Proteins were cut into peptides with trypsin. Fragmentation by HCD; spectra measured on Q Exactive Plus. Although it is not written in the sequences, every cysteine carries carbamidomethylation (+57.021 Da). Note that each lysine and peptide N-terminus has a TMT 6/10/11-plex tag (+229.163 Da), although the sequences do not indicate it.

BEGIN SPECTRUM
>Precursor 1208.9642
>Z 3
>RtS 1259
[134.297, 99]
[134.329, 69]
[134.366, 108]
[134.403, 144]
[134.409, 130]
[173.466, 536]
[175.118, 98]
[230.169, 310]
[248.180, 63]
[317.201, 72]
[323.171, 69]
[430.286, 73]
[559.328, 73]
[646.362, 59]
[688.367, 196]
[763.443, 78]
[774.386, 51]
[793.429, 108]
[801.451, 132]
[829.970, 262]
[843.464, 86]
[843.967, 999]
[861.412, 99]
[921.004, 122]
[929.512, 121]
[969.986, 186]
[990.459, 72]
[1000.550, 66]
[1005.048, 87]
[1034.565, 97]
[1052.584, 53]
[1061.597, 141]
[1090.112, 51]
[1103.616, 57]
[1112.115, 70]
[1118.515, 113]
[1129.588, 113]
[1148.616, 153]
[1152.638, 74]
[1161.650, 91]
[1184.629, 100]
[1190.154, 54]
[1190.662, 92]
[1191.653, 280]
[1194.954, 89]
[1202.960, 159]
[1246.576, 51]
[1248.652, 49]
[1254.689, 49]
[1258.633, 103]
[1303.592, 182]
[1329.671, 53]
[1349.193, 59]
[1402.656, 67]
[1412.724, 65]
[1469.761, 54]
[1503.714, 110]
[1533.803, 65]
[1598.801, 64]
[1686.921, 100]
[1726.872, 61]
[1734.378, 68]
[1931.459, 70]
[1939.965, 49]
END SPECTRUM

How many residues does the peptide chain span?
A total of 32 residues.

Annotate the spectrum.
175.118: y1 +R, 774.386: y8, 861.412: y9 +S, 990.459: y10 +E, 1118.515: y12 +GA, 1246.576: y13 +Q, 1303.592: y14 +G, 1402.656: y15 +V, 1503.714: y16 +T, 969.986: y21 2+, 1148.616: y22 2+ +K, 1248.652: y24 2+ +EA, 1412.724: y27 2+ +QAE, 317.201: b1 +S, 430.286: b2 +L, 559.328: b3 +E, 688.367: b4 +E, 801.451: b5 +I, 929.512: b6 +Q, 1000.550: b7 +A, 1129.588: b8 +E, 1258.633: b9 +E, 1329.671: b10 +A, 1686.921: b11 +K, 843.967: b11 2+, 921.004: b13 2+ +PG, 1005.048: b15 2+ +PA, 1061.597: b16 2+ +I, 1112.115: b17 2+ +T, 1161.650: b18 2+ +V, 1190.154: b19 2+ +G, 1469.761: b25 2+, 1533.803: b27 2+ +GA, 1598.801: y17-H2O, 1052.584: b16-H2O 2+, 1152.638: b18-H2O 2+, 1202.960: parent-H2O 3+, 323.171: int(PGPA), 230.169: intact tag, 1190.662: b19 2+ isotope

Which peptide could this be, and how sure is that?
#1 SLEEIQAEEAKPGPAITVGQGAESSGAGQQAR (confidence 99%)

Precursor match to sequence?
The error is -2.5 ppm, given a calculated m/z of 1208.9672.

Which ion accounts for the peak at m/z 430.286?
The ion at m/z 430.286 is b2, corresponding to the first 2 residues (SL), charge 1+.

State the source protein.
C2H2-type domain-containing protein (CTHT_0063690, G0SEG7, Chaetomium thermophilum), residues 43 to 74.

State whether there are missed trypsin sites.
Zero missed sites.